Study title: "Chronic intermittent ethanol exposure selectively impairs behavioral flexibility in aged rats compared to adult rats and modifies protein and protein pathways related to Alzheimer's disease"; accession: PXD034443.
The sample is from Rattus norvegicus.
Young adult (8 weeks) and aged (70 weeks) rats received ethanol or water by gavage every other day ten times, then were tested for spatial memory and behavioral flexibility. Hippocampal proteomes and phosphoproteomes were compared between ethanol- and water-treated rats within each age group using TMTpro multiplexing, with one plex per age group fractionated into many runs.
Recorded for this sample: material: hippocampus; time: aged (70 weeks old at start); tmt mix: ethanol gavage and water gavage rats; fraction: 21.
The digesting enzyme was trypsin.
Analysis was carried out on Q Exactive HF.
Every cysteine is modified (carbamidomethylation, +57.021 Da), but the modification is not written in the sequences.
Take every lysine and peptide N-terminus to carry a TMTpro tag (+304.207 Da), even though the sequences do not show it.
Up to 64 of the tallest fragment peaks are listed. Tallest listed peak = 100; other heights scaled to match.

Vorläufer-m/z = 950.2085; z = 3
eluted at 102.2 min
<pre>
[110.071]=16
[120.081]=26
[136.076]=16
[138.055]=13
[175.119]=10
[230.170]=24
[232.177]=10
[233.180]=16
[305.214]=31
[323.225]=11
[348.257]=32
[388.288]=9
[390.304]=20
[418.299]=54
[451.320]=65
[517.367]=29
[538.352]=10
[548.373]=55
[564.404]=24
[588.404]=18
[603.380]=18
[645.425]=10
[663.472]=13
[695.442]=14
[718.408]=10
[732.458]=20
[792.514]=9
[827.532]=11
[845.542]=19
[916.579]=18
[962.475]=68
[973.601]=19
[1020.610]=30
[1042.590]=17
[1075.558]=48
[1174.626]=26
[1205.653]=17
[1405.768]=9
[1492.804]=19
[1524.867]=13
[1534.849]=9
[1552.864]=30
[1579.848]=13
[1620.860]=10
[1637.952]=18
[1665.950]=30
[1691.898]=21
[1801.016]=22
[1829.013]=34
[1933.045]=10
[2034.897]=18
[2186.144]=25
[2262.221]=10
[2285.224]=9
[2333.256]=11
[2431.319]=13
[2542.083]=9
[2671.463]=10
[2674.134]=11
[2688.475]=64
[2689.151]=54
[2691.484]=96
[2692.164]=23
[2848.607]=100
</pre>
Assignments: none made
Possible sequences: not identified
Measured neutral mass: 2847.604 Da